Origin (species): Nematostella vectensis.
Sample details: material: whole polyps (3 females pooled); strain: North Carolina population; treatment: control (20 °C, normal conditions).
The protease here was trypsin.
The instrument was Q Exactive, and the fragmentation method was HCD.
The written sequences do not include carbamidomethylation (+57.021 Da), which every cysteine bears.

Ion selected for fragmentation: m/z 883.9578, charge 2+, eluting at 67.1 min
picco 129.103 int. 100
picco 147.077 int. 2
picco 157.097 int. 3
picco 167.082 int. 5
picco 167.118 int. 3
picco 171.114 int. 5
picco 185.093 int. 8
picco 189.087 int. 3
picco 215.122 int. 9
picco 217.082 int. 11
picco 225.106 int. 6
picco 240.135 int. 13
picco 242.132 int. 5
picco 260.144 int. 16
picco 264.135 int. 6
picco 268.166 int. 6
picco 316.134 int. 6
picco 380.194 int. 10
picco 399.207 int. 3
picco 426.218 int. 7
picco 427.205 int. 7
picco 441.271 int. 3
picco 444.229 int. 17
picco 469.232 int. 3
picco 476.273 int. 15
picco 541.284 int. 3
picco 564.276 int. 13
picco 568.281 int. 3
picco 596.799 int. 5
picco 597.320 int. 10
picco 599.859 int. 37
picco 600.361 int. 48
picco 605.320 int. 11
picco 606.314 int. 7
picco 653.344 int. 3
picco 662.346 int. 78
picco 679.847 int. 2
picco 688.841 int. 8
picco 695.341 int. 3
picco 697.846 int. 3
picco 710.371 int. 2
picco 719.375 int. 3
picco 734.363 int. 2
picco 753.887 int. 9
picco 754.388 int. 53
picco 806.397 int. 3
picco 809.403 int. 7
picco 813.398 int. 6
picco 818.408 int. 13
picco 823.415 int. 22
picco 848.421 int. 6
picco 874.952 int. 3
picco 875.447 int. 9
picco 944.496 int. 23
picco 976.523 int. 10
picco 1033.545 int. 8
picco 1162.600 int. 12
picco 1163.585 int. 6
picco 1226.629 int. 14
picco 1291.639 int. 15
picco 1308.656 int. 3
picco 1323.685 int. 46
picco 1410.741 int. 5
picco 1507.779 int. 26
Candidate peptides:
1) KMPSPPGQPLEEKSEL, probability 99%
Mods: none
Elemental formula: C77H127N19O26S
Calculated mass: 1765.8920 Da
Precursor mass error: +5.1 ppm
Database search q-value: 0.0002
Observed mass: 1765.901 Da
Stretches of unproven order: K1-M2, P3-S4, P6-Q8, P9-L10
Peak assignments:
y12^2	662.346
y14^2	754.388
y12	1323.685
y14	1507.779
y8	944.496
b8	823.415
b4	444.229
b2	260.144
y4	476.273
b12	1291.639
y11	1226.629
internal PSPPGQ	564.276
b15^2	818.408
b11	1162.600
y5	605.320
internal SE	217.082
internal PPGQ	380.194
precursor-17^2	875.447
b14^2	753.887
internal PS	185.093
b10	1033.545
b4-18	426.218
b15-18^2	809.403
b4-17	427.205
internal MPS	316.134
internal PS-18	167.082
b2-18	242.132
precursor-18^2	874.952
internal SE-28	189.087
internal PLEE	469.232
y12-18^2	653.344
internal PS-28	157.097
b5	541.284
b8-17	806.397
y6	734.363
b13^2	710.371